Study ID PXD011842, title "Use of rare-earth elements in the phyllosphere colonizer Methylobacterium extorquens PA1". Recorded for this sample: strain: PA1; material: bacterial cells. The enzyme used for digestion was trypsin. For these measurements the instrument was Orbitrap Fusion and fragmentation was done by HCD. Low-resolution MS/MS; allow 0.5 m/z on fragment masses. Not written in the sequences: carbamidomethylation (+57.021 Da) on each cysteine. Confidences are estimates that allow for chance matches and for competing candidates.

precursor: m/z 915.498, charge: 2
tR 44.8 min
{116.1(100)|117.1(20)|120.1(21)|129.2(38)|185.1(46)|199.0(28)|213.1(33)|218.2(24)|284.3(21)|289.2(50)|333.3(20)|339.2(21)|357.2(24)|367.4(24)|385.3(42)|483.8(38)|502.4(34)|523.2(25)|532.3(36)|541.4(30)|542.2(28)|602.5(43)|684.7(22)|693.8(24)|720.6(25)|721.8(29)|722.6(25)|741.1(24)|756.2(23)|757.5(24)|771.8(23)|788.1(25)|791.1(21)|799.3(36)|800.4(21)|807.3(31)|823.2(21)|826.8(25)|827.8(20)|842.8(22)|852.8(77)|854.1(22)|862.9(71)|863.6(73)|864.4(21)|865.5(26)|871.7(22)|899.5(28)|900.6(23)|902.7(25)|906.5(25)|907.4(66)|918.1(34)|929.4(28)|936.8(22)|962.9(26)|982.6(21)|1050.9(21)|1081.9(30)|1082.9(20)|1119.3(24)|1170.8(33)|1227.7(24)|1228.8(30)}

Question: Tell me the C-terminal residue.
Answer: It is lysine (K).

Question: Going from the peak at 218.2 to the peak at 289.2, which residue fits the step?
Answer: Here the gap is 71.0, a match for alanine (A) with its residue mass of 71.0.

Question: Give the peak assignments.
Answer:
| m/z | ion |
|---|---|
| 218.2 | y2 |
| 289.2 | y3 |
| 502.4 | y6 |
| 523.2 | y12^2 |
| 1228.8 | y14 |
| 823.2 | y17^2 |
| 333.3 | b3 |
| 602.5 | b5 |
| 807.3 | b17^2 |
| 129.2 | y1-H2O |
| 865.5 | b8-H2O |
| 906.5 | prec-H2O^2 |
| 120.1 | F immonium |

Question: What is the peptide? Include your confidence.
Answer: NAFIRPSPSSGTLGGVAAK
Conf.: 99%